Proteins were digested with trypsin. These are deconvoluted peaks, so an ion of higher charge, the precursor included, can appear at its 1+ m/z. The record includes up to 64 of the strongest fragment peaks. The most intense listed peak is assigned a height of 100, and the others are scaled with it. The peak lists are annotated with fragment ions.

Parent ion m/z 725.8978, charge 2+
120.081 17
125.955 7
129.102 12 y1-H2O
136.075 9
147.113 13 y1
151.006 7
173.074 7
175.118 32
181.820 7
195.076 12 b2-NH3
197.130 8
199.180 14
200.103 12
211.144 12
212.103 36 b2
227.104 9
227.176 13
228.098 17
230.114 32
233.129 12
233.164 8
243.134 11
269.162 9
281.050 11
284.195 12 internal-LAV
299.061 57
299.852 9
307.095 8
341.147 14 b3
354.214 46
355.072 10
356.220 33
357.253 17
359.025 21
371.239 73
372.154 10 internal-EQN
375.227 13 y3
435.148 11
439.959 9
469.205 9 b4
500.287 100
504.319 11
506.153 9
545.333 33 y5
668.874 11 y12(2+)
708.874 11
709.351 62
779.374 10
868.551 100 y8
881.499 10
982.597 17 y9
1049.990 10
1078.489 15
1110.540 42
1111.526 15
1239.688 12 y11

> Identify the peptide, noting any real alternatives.
NPEQNPLLAVLDK - 0.99